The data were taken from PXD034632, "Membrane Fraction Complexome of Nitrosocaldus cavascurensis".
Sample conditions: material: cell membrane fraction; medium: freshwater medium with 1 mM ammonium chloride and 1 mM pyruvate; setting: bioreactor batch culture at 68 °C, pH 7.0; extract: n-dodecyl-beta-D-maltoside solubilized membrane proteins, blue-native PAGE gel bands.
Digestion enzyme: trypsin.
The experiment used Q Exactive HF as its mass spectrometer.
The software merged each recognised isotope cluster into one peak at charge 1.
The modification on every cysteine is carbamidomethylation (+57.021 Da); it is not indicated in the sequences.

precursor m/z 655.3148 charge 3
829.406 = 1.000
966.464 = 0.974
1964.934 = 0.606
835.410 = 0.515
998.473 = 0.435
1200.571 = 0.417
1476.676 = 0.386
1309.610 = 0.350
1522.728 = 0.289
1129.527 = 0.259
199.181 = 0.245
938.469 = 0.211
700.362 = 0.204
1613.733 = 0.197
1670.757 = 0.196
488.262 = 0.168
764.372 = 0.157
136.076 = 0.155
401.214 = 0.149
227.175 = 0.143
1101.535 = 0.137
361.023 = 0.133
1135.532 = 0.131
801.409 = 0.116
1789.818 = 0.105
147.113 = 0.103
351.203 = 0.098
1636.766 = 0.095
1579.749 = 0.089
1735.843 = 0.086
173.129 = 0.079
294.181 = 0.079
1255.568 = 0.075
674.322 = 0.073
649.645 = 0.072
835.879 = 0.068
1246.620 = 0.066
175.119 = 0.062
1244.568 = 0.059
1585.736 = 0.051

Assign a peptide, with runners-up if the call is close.
* SIRDEVEHYAFEHGFK, probability 99%

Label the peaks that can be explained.
136.076 → imm(Y)
147.113 → y1
173.129 → a2
294.181 → y2
351.203 → y3
488.262 → y4
649.645 → precursor-NH3+++
674.322 → b11++
700.362 → b6
764.372 → y6
801.409 → a7
829.406 → b7
835.410 → y7
835.879 → b14++
938.469 → a8
966.464 → b8
998.473 → y8
1101.535 → a9
1129.527 → b9
1135.532 → y9
1200.571 → b10
1476.676 → b12
1585.736 → a13
1613.733 → b13
1670.757 → b14

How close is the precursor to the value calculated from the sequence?
Calculated m/z 655.3148 implies an error of +0.1 ppm.

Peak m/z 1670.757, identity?
The peak at m/z 1670.757 is b14: the first 14 residues (SIRDEVEHYAFEHG), charge 1+.

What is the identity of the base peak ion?
The ion b7 gives the peak at m/z 829.406; it corresponds to the first 7 residues (SIRDEVE), charge 1+.